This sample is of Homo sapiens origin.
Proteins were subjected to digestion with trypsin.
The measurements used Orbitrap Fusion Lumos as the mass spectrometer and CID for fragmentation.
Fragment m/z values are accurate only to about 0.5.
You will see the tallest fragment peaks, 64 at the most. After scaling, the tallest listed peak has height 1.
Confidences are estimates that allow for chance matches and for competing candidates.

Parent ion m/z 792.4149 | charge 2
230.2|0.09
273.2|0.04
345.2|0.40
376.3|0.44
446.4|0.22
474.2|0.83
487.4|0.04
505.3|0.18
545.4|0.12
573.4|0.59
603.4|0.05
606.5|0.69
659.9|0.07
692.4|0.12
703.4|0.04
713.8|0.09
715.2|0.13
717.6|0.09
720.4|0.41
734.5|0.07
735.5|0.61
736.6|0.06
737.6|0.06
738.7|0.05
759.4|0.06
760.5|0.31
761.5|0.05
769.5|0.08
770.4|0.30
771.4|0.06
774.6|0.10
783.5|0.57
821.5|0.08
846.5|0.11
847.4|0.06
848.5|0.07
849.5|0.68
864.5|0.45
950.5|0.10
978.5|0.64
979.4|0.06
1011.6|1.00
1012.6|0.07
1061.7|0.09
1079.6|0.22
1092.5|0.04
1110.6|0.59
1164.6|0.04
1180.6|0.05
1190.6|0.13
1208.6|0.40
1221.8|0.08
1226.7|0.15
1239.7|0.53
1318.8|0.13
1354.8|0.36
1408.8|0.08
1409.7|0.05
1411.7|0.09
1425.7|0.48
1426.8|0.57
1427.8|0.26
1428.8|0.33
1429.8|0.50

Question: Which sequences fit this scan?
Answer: [TMT6plex]-DEVFEETEK[TMT6plex] - confident, 99%

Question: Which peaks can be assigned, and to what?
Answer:
* 1011.6 = y6
* 474.2 = b2
* 606.5 = y3
* 849.5 = b5
* 978.5 = b6
* 735.5 = y4
* 1110.6 = y7
* 573.4 = b3
* 783.5 = p-H2O(2+)
* 1239.7 = y8
* 864.5 = y5
* 376.3 = y1
* 720.4 = b4
* 1208.6 = b8
* 345.2 = b1
* 446.4 = a2
* 1079.6 = b7
* 505.3 = y2
* 1190.6 = b8-H2O
* 545.4 = a3
* 692.4 = a4
* 846.5 = y5-H2O
* 950.5 = a6
* 821.5 = a5
* 1221.8 = y8-H2O
* 1012.6 = y6 13C
* 736.6 = y4 13C
* 979.4 = b6 13C
* 1180.6 = a8
* 703.4 = b4-NH3
* 487.4 = y2-H2O
* 1092.5 = y7-H2O